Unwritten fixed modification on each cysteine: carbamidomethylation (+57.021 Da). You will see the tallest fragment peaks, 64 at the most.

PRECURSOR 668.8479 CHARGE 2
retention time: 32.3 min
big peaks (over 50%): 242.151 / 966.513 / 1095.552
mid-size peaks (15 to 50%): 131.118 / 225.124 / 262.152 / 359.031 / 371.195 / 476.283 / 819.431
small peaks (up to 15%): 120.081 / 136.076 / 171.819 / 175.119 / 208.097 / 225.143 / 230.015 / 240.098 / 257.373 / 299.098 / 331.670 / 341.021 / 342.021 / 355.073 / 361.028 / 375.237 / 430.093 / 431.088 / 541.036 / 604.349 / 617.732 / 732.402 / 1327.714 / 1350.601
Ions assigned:
y1	175.12
y2	262.15
y3	375.24
y4	476.28
y5	604.35
y6	732.40
y7	819.43
y8	966.51
y9	1095.55
b2	242.15
b3	371.20
b2-NH3	225.12
immonium F	120.08
Interpretation: LQEFSQQTISR (99%)
Modifications: none | Elemental formula: C57H93N17O20 | Calculated monoisotopic mass: 1335.6783 Da | Precursor error: +2.2 ppm | Backbone bonds with an ion: 9 of 10

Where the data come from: Material from Homo sapiens was analysed. Peptides were fragmented with HCD.